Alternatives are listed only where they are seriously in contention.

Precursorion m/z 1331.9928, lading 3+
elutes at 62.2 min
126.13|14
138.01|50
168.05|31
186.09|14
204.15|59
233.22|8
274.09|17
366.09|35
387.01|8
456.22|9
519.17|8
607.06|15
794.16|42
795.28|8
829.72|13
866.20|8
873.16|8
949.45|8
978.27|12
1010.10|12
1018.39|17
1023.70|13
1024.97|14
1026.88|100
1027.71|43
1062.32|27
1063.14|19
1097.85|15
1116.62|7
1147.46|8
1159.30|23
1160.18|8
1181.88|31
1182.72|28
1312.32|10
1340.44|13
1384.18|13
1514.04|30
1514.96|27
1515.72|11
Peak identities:
168.05	y2^2
519.17	b5
607.06	y10^2
794.16	y13^2
829.72	y14^2
866.20	b8
873.16	y15^2
949.45	b9-H2O
978.27	y17^2
1026.88	y18^2
1062.32	y19^2
1097.85	y20^2
1159.30	y32^3 or b23-H2O^2
1181.88	y22^2
1340.44	y25^2
1384.18	y26^2
1514.04	y28^2
Match: GPYSNPYSTPYSGPYPAAAPPLSAPNYPTISRPLIC(+57.02)R with an M+1 precursor
Chance of being right: 0.25
Other contenders: GPYSNPYSTPYSGPYPAAAPPLSAPN(+0.98)YPTISRPLIC(+57.02)R [0.10]
Precursor neutral mass: 3992.957 Da (M+1 peak)

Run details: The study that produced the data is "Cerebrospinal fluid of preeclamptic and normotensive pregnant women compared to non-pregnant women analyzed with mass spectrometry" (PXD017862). Sampled organism(s): Homo sapiens. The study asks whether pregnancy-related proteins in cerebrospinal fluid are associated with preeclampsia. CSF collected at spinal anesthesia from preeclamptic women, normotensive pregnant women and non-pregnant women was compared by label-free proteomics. Sample conditions: material: cerebrospinal fluid. Protease used: trypsin. Precursors were fragmented using HCD; instrument: Orbitrap Fusion Lumos. Expect fragment mass errors of up to 0.5 m/z.